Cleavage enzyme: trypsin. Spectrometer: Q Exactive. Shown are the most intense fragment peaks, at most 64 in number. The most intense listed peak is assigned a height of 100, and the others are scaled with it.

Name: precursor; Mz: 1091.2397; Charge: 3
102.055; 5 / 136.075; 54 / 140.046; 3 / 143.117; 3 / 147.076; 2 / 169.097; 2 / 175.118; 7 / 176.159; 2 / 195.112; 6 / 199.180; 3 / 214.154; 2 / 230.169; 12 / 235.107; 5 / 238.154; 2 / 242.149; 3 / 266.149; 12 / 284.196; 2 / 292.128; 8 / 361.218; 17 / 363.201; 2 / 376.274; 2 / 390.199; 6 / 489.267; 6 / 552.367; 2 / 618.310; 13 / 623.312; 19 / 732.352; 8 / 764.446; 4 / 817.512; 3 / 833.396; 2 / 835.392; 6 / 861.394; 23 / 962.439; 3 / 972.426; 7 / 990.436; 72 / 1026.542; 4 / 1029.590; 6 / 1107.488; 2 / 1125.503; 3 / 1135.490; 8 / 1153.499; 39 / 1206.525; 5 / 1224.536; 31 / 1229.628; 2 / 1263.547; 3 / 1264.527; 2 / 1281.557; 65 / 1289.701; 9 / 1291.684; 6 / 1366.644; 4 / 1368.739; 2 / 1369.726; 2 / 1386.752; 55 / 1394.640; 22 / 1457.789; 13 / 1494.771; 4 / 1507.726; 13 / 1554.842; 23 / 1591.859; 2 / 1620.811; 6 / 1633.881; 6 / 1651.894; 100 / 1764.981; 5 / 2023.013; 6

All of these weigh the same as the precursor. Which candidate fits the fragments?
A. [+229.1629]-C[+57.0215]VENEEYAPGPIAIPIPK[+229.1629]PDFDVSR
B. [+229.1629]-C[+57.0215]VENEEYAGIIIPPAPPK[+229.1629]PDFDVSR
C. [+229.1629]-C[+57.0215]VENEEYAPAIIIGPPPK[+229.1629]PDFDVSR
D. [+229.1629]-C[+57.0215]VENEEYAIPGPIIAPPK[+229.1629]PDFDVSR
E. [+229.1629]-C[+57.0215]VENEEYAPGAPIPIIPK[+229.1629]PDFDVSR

B

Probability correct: 99%
Annotated peaks:
m/z 102.06: Imm-E
m/z 136.08: Imm-Y
m/z 169.10: int PA
m/z 175.12: y(1)+
m/z 195.11: int PP
m/z 230.17: tag ion
m/z 235.11: int YA
m/z 242.15: int AGI
m/z 266.15: int PPA
m/z 284.20: int GII
m/z 292.13: int YAG
m/z 361.22: y(3)+
m/z 363.20: int PPAP
m/z 390.20: b(1)+
m/z 489.27: b(2)+
m/z 552.37: int PPK[+229.1629]
m/z 618.31: b(3)+
m/z 623.31: y(5)+
m/z 732.35: b(4)+
m/z 764.45: int PPK[+229.1629]PD
m/z 817.51: int PPAPPK[+229.1629]
m/z 833.40: a(5)+
m/z 835.39: y(7)+
m/z 861.39: b(5)+
m/z 962.44: a(6)+
m/z 972.43: b(6)-H2O+
m/z 990.44: b(6)+
m/z 1125.50: a(7)+
m/z 1135.49: b(7)-H2O+
m/z 1153.50: b(7)+
m/z 1206.53: b(8)-H2O+
m/z 1224.54: b(8)+
m/z 1263.55: b(9)-H2O+
m/z 1264.53: b(9)-NH3+
m/z 1281.56: b(9)+
m/z 1289.70: y(9)+
m/z 1366.64: a(10)+
m/z 1368.74: y(10)-H2O+
m/z 1369.73: y(10)-NH3+
m/z 1386.75: y(10)+
m/z 1394.64: b(10)+
m/z 1457.79: y(11)+
m/z 1507.73: b(11)+
m/z 1554.84: y(12)+
m/z 1620.81: b(12)+
m/z 1633.88: y(13)-H2O+
m/z 1651.89: y(13)+
m/z 1764.98: y(14)+